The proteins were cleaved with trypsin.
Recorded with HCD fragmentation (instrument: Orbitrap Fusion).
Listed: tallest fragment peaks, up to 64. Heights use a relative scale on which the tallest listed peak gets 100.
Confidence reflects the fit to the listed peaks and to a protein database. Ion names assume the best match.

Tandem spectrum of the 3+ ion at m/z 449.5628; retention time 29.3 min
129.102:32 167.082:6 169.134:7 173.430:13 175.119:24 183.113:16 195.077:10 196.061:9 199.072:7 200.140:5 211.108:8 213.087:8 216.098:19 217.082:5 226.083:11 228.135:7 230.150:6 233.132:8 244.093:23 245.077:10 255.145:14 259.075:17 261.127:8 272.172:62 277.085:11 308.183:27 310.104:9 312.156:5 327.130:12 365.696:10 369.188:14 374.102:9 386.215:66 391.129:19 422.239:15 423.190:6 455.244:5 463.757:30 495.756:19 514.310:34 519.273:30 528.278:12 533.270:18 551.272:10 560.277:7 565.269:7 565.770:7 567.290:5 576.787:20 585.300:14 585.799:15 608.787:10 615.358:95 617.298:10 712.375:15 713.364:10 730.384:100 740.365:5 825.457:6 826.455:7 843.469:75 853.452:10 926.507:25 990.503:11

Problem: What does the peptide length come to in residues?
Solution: It contains 11 residues.

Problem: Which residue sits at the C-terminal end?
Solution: R = arginine.

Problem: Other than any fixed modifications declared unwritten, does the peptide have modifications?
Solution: Yes: oxidation on M4.

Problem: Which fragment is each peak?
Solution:
175.119 y1 +R
272.172 y2 +P
386.215 y3 +N
514.310 y4 +K
615.358 y5 +T
308.183 y5^2
730.384 y6 +D
365.696 y6^2
843.469 y7 +L
422.239 y7^2
990.503 y8 +M[Oxidation]
495.756 y8^2
560.277 y9^2 +E
228.135 b2 +IN
617.298 b5 +EM[Oxidation]L
255.145 y2-NH3
369.188 y3-NH3
712.375 y6-H2O
713.364 y6-NH3
825.457 y7-H2O
926.507 y8-CH4SO
463.757 y8-CH4SO^2
528.278 y9-CH4SO^2
551.272 y9-H2O^2
608.787 y10-NH3^2
211.108 b2-NH3
200.140 a2
199.072 DT-H2O internal
216.098 NE-CO internal
217.082 DT internal
226.083 NE-H2O internal
230.150 TK internal
233.132 M[Oxidation]L-CO internal
244.093 NE internal
259.075 EM[Oxidation]-H2O internal
261.127 M[Oxidation]L internal
277.085 EM[Oxidation] internal
391.129 NEM[Oxidation] internal

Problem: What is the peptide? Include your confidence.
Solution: INEM[Oxidation]LDTKNPR (99%)

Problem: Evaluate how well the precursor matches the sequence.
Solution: Computed m/z 449.5626, giving +0.4 ppm error.

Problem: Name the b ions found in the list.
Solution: b2 and b5.

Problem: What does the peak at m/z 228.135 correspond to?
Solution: Ion: b2. m/z: 228.135. Corresponds to the first 2 residues (IN), charge 1+.

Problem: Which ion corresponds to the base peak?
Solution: At m/z 730.384: y6, corresponding to the last 6 residues (DTKNPR), charge 1+.